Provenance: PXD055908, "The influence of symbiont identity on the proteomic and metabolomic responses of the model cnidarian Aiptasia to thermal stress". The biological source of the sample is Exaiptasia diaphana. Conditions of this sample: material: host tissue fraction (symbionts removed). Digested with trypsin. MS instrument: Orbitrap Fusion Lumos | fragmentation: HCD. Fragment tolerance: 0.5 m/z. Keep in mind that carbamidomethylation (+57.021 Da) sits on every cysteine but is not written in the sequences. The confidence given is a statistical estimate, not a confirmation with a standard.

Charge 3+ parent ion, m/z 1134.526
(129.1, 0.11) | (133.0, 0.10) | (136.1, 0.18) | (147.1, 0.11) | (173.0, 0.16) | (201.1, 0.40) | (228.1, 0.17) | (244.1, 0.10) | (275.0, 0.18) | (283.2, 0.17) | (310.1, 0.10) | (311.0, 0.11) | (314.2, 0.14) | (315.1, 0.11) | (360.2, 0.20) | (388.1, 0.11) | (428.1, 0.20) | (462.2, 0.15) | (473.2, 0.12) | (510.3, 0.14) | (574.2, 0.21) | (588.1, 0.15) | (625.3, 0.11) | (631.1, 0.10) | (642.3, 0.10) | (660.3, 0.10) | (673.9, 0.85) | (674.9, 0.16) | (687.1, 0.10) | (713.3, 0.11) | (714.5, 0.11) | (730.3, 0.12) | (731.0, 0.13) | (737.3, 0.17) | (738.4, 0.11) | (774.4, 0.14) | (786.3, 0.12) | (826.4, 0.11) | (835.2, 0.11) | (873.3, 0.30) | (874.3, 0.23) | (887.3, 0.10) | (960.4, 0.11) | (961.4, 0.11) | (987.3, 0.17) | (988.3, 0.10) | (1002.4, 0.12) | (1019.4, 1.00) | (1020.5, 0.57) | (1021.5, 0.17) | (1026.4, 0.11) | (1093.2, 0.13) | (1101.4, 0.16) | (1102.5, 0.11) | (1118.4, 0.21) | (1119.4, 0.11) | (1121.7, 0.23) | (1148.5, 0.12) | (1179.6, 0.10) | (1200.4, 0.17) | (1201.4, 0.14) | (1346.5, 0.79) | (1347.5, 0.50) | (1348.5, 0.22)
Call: AEINCVDNEDGTCSVDYLPTEPGKYTINVK, 0.99
PTMs: only the fixed ones
Calculated mass: 3400.5439 Da
Share of listed intensity explained: 59%
Bonds covered: 18 of 29
Protein: Calponin-homology (CH) domain-containing protein (A0A913WYH0)
Position in protein: 2688-2717
Protein's organism: Exaiptasia diaphana
Measured neutral mass: 3400.556 Da
Peak assignments:
147.1 y1
360.2 y3
473.2 y4
574.2 y5
737.3 y6
1019.4 y9
510.3 y9++
1148.5 y10
625.3 y11++
1346.5 y12
673.9 y12++
730.3 y13++
642.3 y17+++
1093.2 y19++
1121.7 y20++
201.1 b2
314.2 b3
428.1 b4
588.1 b5
687.1 b6
228.1 y2-H2O
1118.4 b20-H2O++
173.0 a2
136.1 immonium Y
1020.5 y9 M+1
1347.5 y12 M+1